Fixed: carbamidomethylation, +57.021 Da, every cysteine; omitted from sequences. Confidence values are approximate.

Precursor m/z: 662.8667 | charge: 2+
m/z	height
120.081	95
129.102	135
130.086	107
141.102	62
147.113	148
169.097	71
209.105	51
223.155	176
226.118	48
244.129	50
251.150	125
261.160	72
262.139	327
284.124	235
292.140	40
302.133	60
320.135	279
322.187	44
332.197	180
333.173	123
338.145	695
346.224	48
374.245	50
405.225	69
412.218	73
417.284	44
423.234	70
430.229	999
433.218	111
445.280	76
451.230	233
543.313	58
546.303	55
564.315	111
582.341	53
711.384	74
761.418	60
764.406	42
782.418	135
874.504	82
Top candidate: EAHIIFAIPADK
Match probability: 0.99
Modified residues: none
Elemental formula: C62H97N15O17
Mass error: +0.1 ppm
Intensity explained: 93%
Backbone bonds with an ion: 9 of 11
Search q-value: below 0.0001
Protein's organism: Proteus mirabilis
Observed mass: 1323.719 Da
Stretches of unproven order: E1-H3
Assigned peaks: 120.08 -> imm F, 129.10 -> y1-H2O, 130.09 -> y1-NH3, 141.10 -> PA-CO internal, 147.11 -> y1, 169.10 -> PA internal, 209.11 -> AH internal, 223.16 -> HI-CO internal, 244.13 -> y2-H2O, 251.15 -> HI internal, 261.16 -> IF internal, 262.14 -> y2, 284.12 -> PAD internal, 320.14 -> b3-H2O, 322.19 -> AHI internal, 332.20 -> IFA internal, 333.17 -> y3, 338.15 -> b3, 374.25 -> IIF internal, 412.22 -> y4-H2O, 423.23 -> a4, 430.23 -> y4, 433.22 -> b4-H2O, 445.28 -> IIFA internal, 451.23 -> b4, 543.31 -> y5, 546.30 -> b5-H2O, 564.32 -> b5, 711.38 -> b6, 761.42 -> y7, 764.41 -> b7-H2O, 782.42 -> b7, 874.50 -> y8

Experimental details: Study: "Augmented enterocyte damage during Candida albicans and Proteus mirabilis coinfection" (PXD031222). Species listed for the study: Candida albicans and Proteus mirabilis HI4320. Conditions of this sample: strain: HI4320; medium: KBM cell culture medium; treatment: none (unconditioned medium); time: 5 h. Protease used: trypsin. MS/MS acquired on Q Exactive HF.